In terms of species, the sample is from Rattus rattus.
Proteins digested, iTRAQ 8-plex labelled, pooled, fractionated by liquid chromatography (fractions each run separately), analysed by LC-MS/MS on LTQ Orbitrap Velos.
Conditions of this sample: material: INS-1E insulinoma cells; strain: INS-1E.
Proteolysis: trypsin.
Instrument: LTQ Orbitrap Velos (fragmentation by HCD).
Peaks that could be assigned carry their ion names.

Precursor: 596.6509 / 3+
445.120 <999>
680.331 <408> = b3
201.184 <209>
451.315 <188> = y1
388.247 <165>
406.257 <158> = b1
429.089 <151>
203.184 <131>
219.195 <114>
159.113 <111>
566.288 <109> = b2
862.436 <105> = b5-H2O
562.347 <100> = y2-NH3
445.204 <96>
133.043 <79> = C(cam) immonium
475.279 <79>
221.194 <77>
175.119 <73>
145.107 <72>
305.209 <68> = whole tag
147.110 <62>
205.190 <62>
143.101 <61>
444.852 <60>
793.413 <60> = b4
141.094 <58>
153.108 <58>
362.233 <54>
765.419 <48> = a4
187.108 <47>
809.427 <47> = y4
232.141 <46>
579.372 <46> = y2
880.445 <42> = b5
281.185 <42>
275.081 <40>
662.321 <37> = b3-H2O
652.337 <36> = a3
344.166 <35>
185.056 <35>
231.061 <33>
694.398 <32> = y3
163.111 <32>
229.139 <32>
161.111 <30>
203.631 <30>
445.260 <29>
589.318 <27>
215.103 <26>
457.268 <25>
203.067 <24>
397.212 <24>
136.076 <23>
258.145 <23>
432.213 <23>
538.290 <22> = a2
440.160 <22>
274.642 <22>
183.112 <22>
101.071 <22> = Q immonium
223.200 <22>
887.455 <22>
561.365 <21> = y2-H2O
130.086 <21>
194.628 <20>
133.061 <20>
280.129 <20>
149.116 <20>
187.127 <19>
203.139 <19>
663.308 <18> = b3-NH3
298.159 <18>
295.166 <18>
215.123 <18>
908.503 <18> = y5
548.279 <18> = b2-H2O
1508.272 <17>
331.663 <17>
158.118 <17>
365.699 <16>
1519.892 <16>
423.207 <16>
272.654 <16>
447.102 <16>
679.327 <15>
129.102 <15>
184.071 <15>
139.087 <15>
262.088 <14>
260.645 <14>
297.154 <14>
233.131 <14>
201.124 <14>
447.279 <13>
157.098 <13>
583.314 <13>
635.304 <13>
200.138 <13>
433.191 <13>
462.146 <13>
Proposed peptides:
1) (itraq8)-TC(cam)NLSVDDQK(itraq8) - near certain
Mods: an iTRAQ 8-plex tag on the N-terminus, carbamidomethylation on C2 and an iTRAQ 8-plex tag on K10
Molecular formula: C60[13C]14H126N20[15N]2O26S
Intensity explained: 30%
Backbone bonds with an ion: 9 of 9
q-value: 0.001
Observed mass: 1786.931 Da
Order taken from the database: none